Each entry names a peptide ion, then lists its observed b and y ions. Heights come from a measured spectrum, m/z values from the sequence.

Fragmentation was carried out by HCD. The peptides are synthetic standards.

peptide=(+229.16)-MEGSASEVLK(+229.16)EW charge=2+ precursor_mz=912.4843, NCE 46
pic 361.211 / 69 [b1]
pic 490.253 / 70 [b2]
pic 547.275 / 39 [b3]
pic 634.307 / 69 [b4]
pic 691.398 / 23 [y3]
pic 705.344 / 57 [b5]
pic 792.376 / 63 [b6]
pic 804.482 / 12 [y4]
pic 921.419 / 100 [b7]
pic 1020.487 / 29 [b8]
pic 1032.593 / 3 [y6]
pic 1133.571 / 8 [b9]

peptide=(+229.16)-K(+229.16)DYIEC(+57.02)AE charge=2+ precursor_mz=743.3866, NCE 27
pic 148.060 / 4 [y1]
pic 219.098 / 9 [y2]
pic 379.128 / 18 [y3]
pic 489.805 / 37 [b4 2+]
pic 508.171 / 5 [y4]
pic 554.326 / 81 [b5 2+]
pic 587.428 / 7 [b1]
pic 634.341 / 100 [b6 2+]
pic 669.860 / 78 [b7 2+]
pic 702.455 / 25 [b2]
pic 784.318 / 4 [y6]
pic 865.518 / 8 [b3]
pic 978.602 / 12 [b4]
pic 1107.645 / 14 [b5]
pic 1267.676 / 1 [b6]

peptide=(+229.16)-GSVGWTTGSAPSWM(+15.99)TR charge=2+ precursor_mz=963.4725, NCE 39
pic 175.119 / 57 [y1]
pic 276.167 / 25 [y2]
pic 287.192 / 36 [b1]
pic 374.224 / 100 [b2]
pic 473.292 / 52 [b3]
pic 530.314 / 71 [b4]
pic 555.256 / 2 [y10 2+]
pic 716.393 / 39 [b5]
pic 793.366 / 4 [y6]
pic 817.441 / 27 [b6]
pic 918.488 / 14 [b7]
pic 975.510 / 11 [b8]
pic 1008.457 / 2 [y9]
pic 1062.542 / 29 [b9]
pic 1133.579 / 25 [b10]
pic 1317.664 / 5 [b12]

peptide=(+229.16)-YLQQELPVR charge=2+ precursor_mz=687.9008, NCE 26
pic 175.119 / 53 [y1]
pic 371.240 / 26 [y3]
pic 393.234 / 46 [b1]
pic 484.324 / 86 [y4]
pic 506.318 / 29 [b2]
pic 613.367 / 7 [y5]
pic 634.376 / 22 [b3]
pic 741.425 / 11 [y6]
pic 762.435 / 17 [b4]
pic 869.484 / 24 [y7]
pic 891.477 / 100 [b5]
pic 982.568 / 40 [y8]
pic 1004.561 / 71 [b6]
pic 1101.614 / 3 [b7]
pic 1200.683 / 26 [b8]

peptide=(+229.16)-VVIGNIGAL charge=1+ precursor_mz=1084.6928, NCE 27
pic 329.239 / 28 [b1]
pic 428.307 / 54 [b2]
pic 541.391 / 70 [b3]
pic 544.309 / 2 [y6]
pic 598.413 / 24 [b4]
pic 657.393 / 7 [y7]
pic 712.456 / 62 [b5]
pic 756.461 / 9 [y8]
pic 825.540 / 100 [b6]
pic 882.561 / 30 [b7]
pic 953.598 / 52 [b8]

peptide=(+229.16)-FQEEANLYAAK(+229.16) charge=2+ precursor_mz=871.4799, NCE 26
pic 376.276 / 100 [y1]
pic 377.239 / 76 [b1]
pic 447.313 / 86 [y2]
pic 505.297 / 51 [b2]
pic 518.350 / 90 [y3]
pic 634.340 / 67 [b3]
pic 681.413 / 93 [y4]
pic 763.382 / 74 [b4]
pic 794.497 / 33 [y5]
pic 834.419 / 51 [b5]
pic 908.540 / 52 [y6]
pic 948.462 / 63 [b6]
pic 979.577 / 61 [y7]
pic 1061.547 / 77 [b7]
pic 1108.620 / 50 [y8]
pic 1224.610 / 64 [b8]
pic 1237.663 / 36 [y9]
pic 1295.647 / 57 [b9]
pic 1365.721 / 50 [y10]
pic 1366.684 / 68 [b10]

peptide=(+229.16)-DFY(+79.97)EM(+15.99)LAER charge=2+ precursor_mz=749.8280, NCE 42
pic 175.119 / 100 [y1]
pic 304.162 / 16 [y2]
pic 345.197 / 67 [b1]
pic 375.199 / 22 [y3]
pic 488.283 / 18 [y4]
pic 492.266 / 36 [b2]
pic 635.318 / 4 [y5]
pic 735.295 / 28 [b3]
pic 864.338 / 36 [b4]

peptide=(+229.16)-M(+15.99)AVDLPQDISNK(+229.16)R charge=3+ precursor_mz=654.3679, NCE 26
pic 423.772 / 86 [y5 2+]
pic 593.841 / 14 [y8 2+]
pic 650.383 / 100 [y9 2+]
pic 662.338 / 29 [b4]
pic 757.430 / 7 [y11 2+]
pic 775.422 / 14 [b5]
pic 792.949 / 14 [y12 2+]
pic 1115.560 / 21 [b8]

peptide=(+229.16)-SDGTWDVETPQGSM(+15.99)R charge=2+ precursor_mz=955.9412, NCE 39
pic 175.119 / 31 [y1]
pic 317.202 / 25 [b1]
pic 432.229 / 100 [b2]
pic 466.208 / 2 [y4]
pic 489.251 / 14 [b3]
pic 590.298 / 26 [b4]
pic 594.266 / 1 [y5]
pic 691.319 / 3 [y6]
pic 776.378 / 9 [b5]
pic 792.367 / 2 [y7]
pic 891.405 / 73 [b6]
pic 990.473 / 16 [b7]
pic 1020.478 / 2 [y9]
pic 1119.516 / 20 [b8]
pic 1220.563 / 12 [b9]

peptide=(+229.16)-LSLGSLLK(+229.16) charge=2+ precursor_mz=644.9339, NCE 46
pic 343.254 / 57 [b1]
pic 376.276 / 20 [y1]
pic 430.286 / 26 [b2]
pic 489.360 / 10 [y2]
pic 543.370 / 7 [b3]
pic 600.392 / 100 [b4]
pic 687.424 / 17 [b5]
pic 689.476 / 23 [y4]
pic 746.497 / 9 [y5]
pic 800.508 / 6 [b6]
pic 859.581 / 5 [y6]
pic 946.613 / 22 [y7]

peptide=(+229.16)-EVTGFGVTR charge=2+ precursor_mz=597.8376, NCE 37
pic 175.119 / 100 [y1]
pic 276.167 / 6 [y2]
pic 359.213 / 17 [b1]
pic 458.281 / 8 [b2]
pic 559.329 / 6 [b3]
pic 616.350 / 19 [b4]
pic 636.346 / 9 [y6]
pic 737.394 / 11 [y7]
pic 763.419 / 11 [b5]
pic 820.440 / 42 [b6]
pic 836.462 / 19 [y8]
pic 919.509 / 25 [b7]
pic 1020.556 / 25 [b8]